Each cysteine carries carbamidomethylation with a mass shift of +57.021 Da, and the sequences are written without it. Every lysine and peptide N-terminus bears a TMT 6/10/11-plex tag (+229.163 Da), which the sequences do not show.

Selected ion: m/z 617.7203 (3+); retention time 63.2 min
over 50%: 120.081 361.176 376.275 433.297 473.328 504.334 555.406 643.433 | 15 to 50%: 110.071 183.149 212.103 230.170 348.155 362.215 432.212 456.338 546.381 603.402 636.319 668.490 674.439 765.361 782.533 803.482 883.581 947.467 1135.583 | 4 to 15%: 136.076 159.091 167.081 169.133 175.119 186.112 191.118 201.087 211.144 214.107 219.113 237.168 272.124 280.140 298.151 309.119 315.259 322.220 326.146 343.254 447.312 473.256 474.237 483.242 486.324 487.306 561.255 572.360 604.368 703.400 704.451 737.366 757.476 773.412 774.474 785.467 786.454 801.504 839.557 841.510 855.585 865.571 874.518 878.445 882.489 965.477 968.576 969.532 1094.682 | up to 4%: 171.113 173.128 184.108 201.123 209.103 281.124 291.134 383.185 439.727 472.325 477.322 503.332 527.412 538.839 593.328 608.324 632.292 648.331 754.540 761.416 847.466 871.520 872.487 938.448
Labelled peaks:
y1 +K	376.275
y2 +G	433.297
y3 +L	546.381
y4 +P	643.433
y4++	322.220
y5 +N	757.476
y6 +N	871.520
y7 +P	968.576
b1 +I	343.254
b2 +L	456.338
b3 +V	555.406
b4 +L	668.490
b5 +N	782.533
b6 +T	883.581
b8 +PN	1094.682
b6-H2O	865.571
a1	315.259
a3	527.412
a5	754.540
a6	855.585
int PNN	326.146
whole tag	230.170
Proposed sequence: ILVLNTPNNPLGK (99%)
Elemental formula: C79[13C]8H149N19[15N]2O22
Monoisotopic mass: 1850.1395 Da
Mass error: -0.2 ppm
Matched intensity: 37%
Bond coverage: 12 of 12
Precursor neutral mass: 1850.139 Da
Residues the ladder does not order: none
Probably co-isolated: DAGYEISLGLMPK (3+), giving b3 473.256, y2 473.328, y3 604.368, b4 636.319, b5 765.361, y5 774.474, b6 878.445, b7 965.477, b9 1135.583

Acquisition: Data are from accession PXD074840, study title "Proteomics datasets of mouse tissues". Sample origin: Mus musculus. Experimental condition: strain: C57BL/6N; sex: male and female mixed in TMT set. Enzyme used for proteolysis: trypsin. Recorded with HCD fragmentation (instrument: Orbitrap Exploris 240).